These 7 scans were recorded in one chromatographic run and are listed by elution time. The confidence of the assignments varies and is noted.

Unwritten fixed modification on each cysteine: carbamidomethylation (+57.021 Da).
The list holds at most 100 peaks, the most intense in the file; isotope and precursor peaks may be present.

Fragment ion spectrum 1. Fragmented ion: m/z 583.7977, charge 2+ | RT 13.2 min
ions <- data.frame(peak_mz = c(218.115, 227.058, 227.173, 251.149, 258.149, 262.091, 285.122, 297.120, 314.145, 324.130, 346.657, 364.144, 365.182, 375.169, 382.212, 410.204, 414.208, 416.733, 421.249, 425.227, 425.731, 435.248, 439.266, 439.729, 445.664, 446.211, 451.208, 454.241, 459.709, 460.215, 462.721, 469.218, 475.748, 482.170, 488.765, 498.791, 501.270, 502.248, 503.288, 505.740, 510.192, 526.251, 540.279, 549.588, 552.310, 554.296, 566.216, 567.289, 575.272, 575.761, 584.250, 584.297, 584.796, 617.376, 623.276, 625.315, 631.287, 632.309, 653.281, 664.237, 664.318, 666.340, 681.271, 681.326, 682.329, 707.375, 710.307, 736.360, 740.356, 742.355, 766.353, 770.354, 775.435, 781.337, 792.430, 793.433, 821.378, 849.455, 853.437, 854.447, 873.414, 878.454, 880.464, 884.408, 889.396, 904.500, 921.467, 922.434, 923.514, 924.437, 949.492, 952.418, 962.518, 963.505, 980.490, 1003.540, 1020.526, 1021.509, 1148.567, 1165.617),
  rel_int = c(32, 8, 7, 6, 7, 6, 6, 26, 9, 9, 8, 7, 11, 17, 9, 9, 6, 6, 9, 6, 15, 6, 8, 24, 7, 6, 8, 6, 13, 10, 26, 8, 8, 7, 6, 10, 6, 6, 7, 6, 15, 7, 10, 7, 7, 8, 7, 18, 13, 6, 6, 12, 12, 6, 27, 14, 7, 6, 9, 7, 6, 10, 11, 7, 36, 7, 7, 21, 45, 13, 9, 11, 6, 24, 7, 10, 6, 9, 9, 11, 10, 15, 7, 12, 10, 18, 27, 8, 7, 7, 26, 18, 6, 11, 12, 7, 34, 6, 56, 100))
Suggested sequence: unassigned

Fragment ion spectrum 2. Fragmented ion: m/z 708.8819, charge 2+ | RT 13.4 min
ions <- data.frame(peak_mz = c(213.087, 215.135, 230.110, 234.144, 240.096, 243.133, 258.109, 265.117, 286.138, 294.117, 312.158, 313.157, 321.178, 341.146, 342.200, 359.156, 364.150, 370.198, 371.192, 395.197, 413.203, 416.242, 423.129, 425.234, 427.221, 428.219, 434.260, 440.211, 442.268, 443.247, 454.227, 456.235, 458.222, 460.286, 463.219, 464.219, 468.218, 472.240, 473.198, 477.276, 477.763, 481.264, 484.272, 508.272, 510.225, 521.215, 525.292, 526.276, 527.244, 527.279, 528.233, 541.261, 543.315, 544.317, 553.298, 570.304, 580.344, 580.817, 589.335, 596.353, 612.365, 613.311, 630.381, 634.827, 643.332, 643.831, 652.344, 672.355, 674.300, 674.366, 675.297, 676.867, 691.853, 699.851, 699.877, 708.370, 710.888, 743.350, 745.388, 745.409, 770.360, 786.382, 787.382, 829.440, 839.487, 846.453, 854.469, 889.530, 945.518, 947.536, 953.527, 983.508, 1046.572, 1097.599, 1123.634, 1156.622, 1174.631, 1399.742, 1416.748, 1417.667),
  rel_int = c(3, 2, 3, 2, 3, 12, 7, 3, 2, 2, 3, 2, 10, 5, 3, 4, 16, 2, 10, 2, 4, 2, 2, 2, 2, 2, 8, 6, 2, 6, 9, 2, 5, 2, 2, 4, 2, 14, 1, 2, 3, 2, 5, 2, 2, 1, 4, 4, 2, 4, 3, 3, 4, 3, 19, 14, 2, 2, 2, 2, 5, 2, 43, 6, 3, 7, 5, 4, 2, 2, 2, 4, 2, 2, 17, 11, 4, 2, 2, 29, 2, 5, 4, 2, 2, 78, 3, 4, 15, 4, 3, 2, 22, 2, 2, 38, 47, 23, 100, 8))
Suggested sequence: QETILSDKQLNK (prob. 25%)
Assigned peaks: 258.109 = b(2), 359.156 = b(3), 472.240 = b(4), 672.355 = b(6), 1156.622 = b(10), 240.096 = b(2)-H2O, 341.146 = b(3)-H2O, 454.227 = b(4)-H2O, 770.360 = b(7)-NH3, 570.304 = b(10)-NH3(2+), 230.110 = a(2), 699.877 = prec-H2O(2+)

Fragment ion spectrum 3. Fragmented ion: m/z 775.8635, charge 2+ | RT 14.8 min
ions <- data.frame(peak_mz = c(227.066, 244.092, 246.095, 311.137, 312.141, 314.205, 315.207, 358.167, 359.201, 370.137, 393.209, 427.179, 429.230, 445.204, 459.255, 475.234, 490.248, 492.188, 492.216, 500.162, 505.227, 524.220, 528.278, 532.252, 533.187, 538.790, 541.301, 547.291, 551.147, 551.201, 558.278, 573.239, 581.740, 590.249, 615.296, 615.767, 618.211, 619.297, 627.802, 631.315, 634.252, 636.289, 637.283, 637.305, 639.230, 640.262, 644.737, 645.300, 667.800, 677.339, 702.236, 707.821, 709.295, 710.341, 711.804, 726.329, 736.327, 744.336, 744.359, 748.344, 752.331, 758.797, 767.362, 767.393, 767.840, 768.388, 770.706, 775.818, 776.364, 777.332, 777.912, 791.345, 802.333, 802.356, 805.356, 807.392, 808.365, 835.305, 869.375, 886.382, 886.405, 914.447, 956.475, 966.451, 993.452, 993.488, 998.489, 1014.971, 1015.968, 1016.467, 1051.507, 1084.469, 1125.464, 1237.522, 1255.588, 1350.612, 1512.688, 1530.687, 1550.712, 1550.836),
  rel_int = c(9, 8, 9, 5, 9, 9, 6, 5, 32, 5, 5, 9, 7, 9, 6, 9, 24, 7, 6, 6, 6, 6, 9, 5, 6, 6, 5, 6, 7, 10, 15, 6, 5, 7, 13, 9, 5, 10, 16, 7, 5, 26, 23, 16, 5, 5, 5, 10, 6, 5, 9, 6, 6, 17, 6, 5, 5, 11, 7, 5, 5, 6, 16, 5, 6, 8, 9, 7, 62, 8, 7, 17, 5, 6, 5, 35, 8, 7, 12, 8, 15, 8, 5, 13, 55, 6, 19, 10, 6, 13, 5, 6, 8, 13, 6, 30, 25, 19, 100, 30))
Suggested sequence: not identified

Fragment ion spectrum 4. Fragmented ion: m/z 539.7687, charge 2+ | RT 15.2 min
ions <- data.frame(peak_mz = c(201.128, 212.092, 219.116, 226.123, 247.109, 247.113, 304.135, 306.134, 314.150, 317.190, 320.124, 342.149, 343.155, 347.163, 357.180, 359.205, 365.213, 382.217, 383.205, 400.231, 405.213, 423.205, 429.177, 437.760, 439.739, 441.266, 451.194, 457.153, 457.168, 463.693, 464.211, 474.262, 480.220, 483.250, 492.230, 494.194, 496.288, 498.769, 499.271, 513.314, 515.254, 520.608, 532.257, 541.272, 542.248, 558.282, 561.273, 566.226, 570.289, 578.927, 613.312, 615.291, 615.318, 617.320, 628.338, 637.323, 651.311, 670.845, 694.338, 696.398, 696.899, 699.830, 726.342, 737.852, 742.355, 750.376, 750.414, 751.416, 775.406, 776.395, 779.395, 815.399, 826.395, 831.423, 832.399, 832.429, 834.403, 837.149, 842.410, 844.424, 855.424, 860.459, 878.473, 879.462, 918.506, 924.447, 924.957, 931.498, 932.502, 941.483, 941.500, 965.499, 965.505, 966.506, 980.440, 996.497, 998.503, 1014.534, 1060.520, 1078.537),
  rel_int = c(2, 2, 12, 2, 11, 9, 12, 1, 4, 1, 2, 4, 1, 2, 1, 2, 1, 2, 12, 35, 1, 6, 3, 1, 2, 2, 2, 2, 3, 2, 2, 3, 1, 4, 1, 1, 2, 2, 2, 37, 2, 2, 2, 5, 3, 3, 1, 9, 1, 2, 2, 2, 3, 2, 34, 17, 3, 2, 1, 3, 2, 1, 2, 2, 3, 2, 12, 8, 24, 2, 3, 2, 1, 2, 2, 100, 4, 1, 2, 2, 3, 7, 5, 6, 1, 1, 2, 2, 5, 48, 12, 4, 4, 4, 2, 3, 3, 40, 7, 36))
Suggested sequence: unassigned

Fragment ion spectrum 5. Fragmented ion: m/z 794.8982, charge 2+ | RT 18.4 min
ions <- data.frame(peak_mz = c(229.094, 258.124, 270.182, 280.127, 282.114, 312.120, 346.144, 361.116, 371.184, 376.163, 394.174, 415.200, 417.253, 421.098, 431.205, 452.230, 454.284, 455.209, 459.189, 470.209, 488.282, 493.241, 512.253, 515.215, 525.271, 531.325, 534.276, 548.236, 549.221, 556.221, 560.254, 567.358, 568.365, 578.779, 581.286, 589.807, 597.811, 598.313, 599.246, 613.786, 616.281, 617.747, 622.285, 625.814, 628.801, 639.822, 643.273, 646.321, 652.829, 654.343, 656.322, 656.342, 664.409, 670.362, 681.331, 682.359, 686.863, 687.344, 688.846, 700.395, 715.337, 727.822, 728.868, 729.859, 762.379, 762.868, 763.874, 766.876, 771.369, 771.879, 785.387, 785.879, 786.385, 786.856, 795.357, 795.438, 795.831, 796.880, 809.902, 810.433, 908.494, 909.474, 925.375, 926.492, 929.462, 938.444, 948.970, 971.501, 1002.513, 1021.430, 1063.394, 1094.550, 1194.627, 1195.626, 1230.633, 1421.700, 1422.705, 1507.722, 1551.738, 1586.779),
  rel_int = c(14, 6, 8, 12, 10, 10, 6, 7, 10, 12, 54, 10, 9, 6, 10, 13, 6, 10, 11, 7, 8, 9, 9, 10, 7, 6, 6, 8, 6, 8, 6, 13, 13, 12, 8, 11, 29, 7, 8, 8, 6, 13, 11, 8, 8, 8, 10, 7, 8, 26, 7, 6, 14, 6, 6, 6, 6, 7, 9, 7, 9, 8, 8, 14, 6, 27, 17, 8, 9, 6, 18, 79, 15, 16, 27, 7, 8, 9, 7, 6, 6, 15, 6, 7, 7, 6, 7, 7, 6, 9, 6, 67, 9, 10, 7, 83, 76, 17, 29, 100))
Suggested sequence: unassigned

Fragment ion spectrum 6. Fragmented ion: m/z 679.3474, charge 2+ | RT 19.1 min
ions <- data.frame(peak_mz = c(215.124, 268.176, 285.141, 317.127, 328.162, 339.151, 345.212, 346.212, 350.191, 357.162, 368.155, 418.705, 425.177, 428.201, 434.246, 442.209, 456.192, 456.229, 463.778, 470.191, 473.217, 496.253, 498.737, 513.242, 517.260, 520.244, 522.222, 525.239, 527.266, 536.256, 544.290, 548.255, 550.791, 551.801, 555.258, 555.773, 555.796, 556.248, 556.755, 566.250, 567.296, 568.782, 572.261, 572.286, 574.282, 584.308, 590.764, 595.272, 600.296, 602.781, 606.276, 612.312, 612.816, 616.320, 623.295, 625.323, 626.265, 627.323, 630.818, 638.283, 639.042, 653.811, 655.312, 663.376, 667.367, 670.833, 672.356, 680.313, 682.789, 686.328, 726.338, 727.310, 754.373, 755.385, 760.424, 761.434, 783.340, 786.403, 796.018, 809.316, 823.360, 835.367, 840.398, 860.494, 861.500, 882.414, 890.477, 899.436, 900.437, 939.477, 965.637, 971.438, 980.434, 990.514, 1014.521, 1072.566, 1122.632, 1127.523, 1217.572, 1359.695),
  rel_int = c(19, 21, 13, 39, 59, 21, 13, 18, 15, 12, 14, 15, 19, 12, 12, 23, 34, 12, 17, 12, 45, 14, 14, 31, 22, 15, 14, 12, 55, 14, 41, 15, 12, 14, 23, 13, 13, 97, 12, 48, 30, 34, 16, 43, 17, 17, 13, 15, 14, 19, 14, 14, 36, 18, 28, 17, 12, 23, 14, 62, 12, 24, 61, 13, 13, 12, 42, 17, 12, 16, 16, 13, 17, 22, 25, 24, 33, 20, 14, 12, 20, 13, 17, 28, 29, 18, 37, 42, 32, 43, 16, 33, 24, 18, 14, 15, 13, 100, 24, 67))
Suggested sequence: no reliable match

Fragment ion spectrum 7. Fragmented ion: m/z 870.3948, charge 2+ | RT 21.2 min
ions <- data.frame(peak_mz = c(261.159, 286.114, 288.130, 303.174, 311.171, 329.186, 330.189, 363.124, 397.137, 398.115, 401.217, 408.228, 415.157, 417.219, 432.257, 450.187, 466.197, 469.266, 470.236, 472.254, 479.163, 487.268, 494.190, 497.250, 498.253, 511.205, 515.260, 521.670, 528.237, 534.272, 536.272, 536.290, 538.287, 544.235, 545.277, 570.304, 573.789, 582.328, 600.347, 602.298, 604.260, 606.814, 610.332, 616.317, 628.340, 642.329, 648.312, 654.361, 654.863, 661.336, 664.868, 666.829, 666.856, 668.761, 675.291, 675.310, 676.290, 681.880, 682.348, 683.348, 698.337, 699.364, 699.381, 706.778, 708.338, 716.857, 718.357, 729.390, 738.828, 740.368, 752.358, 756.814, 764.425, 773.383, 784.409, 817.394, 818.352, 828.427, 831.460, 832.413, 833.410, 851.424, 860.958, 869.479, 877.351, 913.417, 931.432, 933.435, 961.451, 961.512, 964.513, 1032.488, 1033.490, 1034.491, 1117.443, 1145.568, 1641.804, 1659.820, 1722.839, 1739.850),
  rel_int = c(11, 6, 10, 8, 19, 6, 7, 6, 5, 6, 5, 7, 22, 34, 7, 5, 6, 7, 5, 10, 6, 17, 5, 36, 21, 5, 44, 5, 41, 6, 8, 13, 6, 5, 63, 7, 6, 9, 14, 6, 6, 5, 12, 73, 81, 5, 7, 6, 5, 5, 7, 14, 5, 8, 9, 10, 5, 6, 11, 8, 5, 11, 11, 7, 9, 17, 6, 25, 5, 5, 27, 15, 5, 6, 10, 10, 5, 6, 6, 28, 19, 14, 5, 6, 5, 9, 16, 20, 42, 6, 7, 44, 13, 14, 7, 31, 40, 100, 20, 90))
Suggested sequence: no reliable match

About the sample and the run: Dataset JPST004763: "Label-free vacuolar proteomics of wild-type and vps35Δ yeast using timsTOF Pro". Sample organism: Saccharomyces cerevisiae. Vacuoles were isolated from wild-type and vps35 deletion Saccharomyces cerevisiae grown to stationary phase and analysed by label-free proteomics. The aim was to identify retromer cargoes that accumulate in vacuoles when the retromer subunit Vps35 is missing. Digest: trypsin. Note that the instrument was timsTOF Pro.